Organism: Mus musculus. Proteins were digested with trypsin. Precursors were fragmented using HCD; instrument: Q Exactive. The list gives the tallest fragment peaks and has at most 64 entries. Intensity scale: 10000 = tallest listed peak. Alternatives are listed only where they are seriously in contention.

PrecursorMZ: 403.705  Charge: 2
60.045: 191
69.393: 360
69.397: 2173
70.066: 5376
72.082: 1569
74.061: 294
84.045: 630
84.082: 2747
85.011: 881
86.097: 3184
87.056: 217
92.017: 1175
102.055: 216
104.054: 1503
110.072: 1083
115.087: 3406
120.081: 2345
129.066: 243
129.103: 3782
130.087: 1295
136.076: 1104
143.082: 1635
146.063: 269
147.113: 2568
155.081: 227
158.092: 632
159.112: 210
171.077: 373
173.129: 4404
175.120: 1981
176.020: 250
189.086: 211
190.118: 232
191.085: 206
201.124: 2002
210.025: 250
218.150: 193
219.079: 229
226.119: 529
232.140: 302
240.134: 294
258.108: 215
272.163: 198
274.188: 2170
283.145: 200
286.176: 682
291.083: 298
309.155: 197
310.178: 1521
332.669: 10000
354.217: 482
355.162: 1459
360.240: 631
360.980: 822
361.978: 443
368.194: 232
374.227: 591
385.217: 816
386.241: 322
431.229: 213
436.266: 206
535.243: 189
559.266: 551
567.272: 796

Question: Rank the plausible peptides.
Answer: AAPGAEYK
Reliability: high, 90%

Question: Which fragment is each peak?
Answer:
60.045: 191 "?"
69.393: 360 "?"
69.397: 2173 "?"
70.066: 5376 "Imm-P"
72.082: 1569 "?"
74.061: 294 "?"
84.045: 630 "Imm-E-H2O"
84.082: 2747 "Imm-K-NH3"
85.011: 881 "?"
86.097: 3184 "?"
87.056: 217 "?"
92.017: 1175 "?"
102.055: 216 "Imm-E"
104.054: 1503 "?"
110.072: 1083 "?"
115.087: 3406 "a2"
120.081: 2345 "?"
129.066: 243 "?"
129.103: 3782 "y1-H2O"
130.087: 1295 "y1-NH3"
136.076: 1104 "Imm-Y"
143.082: 1635 "b2"
146.063: 269 "?"
147.113: 2568 "y1"
155.081: 227 "?"
158.092: 632 "?"
159.112: 210 "?"
171.077: 373 "?"
173.129: 4404 "?"
175.120: 1981 "?"
176.020: 250 "?"
189.086: 211 "?"
190.118: 232 "?"
191.085: 206 "?"
201.124: 2002 "?"
210.025: 250 "?"
218.150: 193 "?"
219.079: 229 "?"
226.119: 529 "internal APG"
232.140: 302 "?"
240.134: 294 "b3"
258.108: 215 "internal GAE"
272.163: 198 "?"
274.188: 2170 "?"
283.145: 200 "?"
286.176: 682 "?"
291.083: 298 "?"
309.155: 197 "?"
310.178: 1521 "y2"
332.669: 10000 "y6^2"
354.217: 482 "?"
355.162: 1459 "internal PGAE"
360.240: 631 "?"
360.980: 822 "?"
361.978: 443 "?"
368.194: 232 "b5"
374.227: 591 "?"
385.217: 816 "?"
386.241: 322 "?"
431.229: 213 "?"
436.266: 206 "?"
535.243: 189 "?"
559.266: 551 "?"
567.272: 796 "?"